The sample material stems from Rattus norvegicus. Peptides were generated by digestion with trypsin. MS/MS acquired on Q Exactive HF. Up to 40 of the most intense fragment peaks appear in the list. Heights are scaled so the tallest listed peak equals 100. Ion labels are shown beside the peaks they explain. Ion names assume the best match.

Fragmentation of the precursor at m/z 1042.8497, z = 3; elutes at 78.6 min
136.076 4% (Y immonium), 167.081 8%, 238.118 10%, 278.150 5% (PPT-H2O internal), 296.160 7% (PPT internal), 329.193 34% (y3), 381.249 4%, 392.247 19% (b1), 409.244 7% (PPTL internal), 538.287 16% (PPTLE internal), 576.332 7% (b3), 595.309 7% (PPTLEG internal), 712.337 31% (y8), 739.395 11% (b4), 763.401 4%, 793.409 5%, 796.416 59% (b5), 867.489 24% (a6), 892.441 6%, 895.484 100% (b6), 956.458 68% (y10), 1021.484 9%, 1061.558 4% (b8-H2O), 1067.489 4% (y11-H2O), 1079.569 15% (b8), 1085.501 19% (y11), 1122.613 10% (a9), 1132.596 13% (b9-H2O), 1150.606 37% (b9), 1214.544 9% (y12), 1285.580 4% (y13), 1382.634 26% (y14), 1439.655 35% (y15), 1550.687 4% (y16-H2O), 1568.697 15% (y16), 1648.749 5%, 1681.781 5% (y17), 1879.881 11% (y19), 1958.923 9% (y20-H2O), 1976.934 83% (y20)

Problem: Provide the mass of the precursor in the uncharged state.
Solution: 3125.527 Da [(m/z − 1.00728) × 3].

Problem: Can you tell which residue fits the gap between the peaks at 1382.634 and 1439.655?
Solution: The peaks are 57.021 apart, matching glycine (G) with residue mass 57.021.

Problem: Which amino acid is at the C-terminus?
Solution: Residue: arginine (R).

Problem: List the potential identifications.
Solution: [TMTpro]-SPSYGVPSAPPTLEGPAEEPFPGGGDGPR - 99%

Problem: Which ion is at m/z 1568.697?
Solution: Peak m/z 1568.697 -> y16: the last 16 residues (EGPAEEPFPGGGDGPR), charge 1+.

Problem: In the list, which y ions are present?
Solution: y3, y8, y10, y11, y12, y13, y14, y15, y16, y17, y19 and y20.